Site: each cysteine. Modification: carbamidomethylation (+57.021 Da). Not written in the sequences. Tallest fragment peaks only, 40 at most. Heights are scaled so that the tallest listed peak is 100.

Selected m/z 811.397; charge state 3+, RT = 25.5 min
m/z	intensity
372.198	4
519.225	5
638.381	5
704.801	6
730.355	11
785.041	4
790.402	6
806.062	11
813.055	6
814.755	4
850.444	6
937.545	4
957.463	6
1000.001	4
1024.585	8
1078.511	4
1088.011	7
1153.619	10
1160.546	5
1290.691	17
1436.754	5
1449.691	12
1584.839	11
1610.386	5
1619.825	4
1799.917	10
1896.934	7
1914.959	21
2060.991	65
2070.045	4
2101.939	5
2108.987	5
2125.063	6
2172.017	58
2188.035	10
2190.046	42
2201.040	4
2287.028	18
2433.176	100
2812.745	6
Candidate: SGVQM(+15.99)NTNFFHESGLEAHVALK
Estimated probability: 0.90
Mods: oxidation on M5 | Chemical formula: C106H162N30O34S | Monoisotopic mass: 2431.1590 Da | Matched intensity: 44% | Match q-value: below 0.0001 | Observed mass: 2431.169 Da | Order not shown by the fragments: S1-V3, T7-N8, G14-V19, A20-K22
Peak labels:
372.198	4	?
519.225	5	b5
638.381	5	?
704.801	6	b12++
730.355	11	y19+++
785.041	4	?
790.402	6	?
806.062	11	?
813.055	6	?
814.755	4	?
850.444	6	?
937.545	4	y9
957.463	6	y17++
1000.001	4	?
1024.585	8	y10
1078.511	4	?
1088.011	7	?
1153.619	10	y11
1160.546	5	?
1290.691	17	y12
1436.754	5	?
1449.691	12	?
1584.839	11	y14
1610.386	5	?
1619.825	4	?
1799.917	10	y16
1896.934	7	y17-NH3
1914.959	21	?
2060.991	65	y18
2070.045	4	?
2101.939	5	b19
2108.987	5	b20-CH4SO
2125.063	6	y19-CH4SO
2172.017	58	y19-NH3
2188.035	10	?
2190.046	42	?
2201.040	4	?
2287.028	18	?
2433.176	100	?
2812.745	6	?

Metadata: Material from Homo sapiens was analysed. The study asks which factors drive structural valve deterioration of bioprosthetic heart valves fixed with ethylene glycol diglycidyl ether (EGDE) instead of glutaraldehyde. Proteomes of EGDE-treated bioprosthetic valves explanted because of structural valve deterioration were compared with native aortic valves excised for calcific aortic valve disease. The protease here was trypsin. The measurements were made on maXis.